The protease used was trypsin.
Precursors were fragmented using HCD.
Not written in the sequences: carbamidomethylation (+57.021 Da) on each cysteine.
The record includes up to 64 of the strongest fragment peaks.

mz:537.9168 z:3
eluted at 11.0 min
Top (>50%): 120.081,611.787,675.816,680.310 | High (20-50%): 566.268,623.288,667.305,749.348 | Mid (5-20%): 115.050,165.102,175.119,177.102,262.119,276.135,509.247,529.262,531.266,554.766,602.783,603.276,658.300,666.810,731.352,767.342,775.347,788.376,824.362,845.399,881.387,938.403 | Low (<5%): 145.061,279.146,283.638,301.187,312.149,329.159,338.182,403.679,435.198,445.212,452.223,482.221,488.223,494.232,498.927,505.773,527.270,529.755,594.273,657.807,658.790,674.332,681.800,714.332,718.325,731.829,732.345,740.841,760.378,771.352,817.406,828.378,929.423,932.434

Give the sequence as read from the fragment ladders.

Given a precursor m/z of 537.9168 and a charge of 3+, the neutral mass equals 1610.729 Da.

Starting from water plus a proton (19.018), the y series reads from the C-terminus:
y1 175.119: +156.101 = R
y2 338.182: +163.063 = Y
y3 452.223: +114.041 = N
y4 509.247: +57.024 = G
y5 566.268: +57.021 = G
y6 623.288: +57.020 = G
y7 680.310: +57.022 = G
y8 767.342: +87.032 = S
y9 824.362: +57.020 = G
y10 881.387: +57.025 = G
y11 938.403: +57.016 = G
From the last y ion up to MH+: 673.33 = a stretch that the mass alone does not identify

In the b series, reading runs from the N-terminus and begins at a proton (1.007):
b ion 115.050: +114.043 = tentatively N, or G + G
b ion 262.119: +147.069 = F
b ion 674.332: +412.213 = a stretch that the mass alone does not identify
b ion 731.352: +57.020 = G
b ion 788.376: +57.024 = G
b ion 845.399: +57.023 = G
b ion 932.434: +87.035 = S

These singly charged ions give only part of the sequence: [114.043]F[412.213]GGGSGGGGNYR.

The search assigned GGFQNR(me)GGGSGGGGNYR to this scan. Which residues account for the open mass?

GG accounts for the 114.043 gap (calc. 114.043).
QNR(me) accounts for the 412.213 gap (calc. 412.218).
Its calculated mass is 1610.730 Da, and the precursor gives 1610.729.

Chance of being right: 99%
Peak identities: 175.119: y1 | 338.182: y2 | 452.223: y3 | 509.247: y4 | 566.268: y5 | 283.638: y5^2 | 623.288: y6 | 312.149: y6^2 | 680.310: y7 | 767.342: y8 | 824.362: y9 | 881.387: y10 | 938.403: y11 | 554.766: y12^2 | 611.787: y13^2 | 675.816: y14^2 | 749.348: y15^2 | 115.050: b2 | 262.119: b3 | 674.332: b6 | 731.352: b7 | 788.376: b8 | 845.399: b9 | 932.434: b10 | 435.198: y3-NH3 | 403.679: y9-H2O^2 | 602.783: y13-H2O^2 | 603.276: y13-NH3^2 | 666.810: y14-H2O^2 | 667.305: y14-NH3^2 | 740.841: y15-NH3^2 | 329.159: b6-NH3^2 | 714.332: b7-NH3 | 771.352: b8-NH3 | 828.378: b9-NH3 | 817.406: a9 | 145.061: int. GS | 276.135: int. FQ | 120.081: Imm-F